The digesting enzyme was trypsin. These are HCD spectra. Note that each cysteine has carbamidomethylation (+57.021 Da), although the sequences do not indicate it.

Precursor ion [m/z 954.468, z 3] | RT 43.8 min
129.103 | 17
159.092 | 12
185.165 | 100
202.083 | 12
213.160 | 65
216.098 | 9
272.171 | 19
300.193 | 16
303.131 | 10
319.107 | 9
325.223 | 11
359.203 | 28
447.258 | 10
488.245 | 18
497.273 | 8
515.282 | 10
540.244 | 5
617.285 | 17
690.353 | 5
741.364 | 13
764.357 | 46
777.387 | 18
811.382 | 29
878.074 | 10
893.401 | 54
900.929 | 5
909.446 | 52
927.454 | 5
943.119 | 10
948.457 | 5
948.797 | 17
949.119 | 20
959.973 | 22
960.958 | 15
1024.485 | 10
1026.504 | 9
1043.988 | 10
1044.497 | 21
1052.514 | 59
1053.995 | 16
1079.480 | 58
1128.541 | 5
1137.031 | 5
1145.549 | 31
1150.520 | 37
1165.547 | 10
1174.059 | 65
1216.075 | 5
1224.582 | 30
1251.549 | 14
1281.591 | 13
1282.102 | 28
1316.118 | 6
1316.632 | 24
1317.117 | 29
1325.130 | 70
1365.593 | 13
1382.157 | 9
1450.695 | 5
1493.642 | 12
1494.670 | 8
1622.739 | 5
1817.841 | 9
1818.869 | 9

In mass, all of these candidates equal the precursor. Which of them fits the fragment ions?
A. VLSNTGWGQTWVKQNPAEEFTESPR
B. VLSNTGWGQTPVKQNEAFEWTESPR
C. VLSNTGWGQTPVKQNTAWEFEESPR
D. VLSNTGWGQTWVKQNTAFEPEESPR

Option C, VLSNTGWGQTPVKQNTAWEFEESPR.

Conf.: 0.99
Fragment ions: {"185.165": "a2", "1325.130": "y23++", "1174.059": "y20++", "213.160": "b2", "1052.514": "y18++", "1079.480": "y8", "893.401": "y7", "909.446": "y15++", "764.357": "y6", "1150.520": "y9", "1145.549": "y19++", "1224.582": "y21++", "811.382": "y13++", "359.203": "y3", "1282.102": "y22++ M+1", "959.973": "y16++", "1044.497": "b10", "272.171": "y2", "488.245": "y4", "617.285": "y5", "948.797": "precursor-NH3+++", "300.193": "b3", "1251.549": "y10", "1365.593": "y11", "1281.591": "y22++", "741.364": "b7-NH3", "1493.642": "y12", "159.092": "W immonium", "202.083": "int. SN", "325.223": "int. PVK", "1043.988": "y18-NH3++", "303.131": "int. SNT", "1165.547": "y20-NH3++", "515.282": "b5", "1026.504": "b10-H2O", "216.098": "int. NT", "497.273": "b5-H2O", "1316.118": "y23-H2O++", "540.244": "y8++", "1137.031": "y19-NH3++", "900.929": "y15-NH3++", "948.457": "precursor-H2O+++", "1216.075": "y21-NH3++"}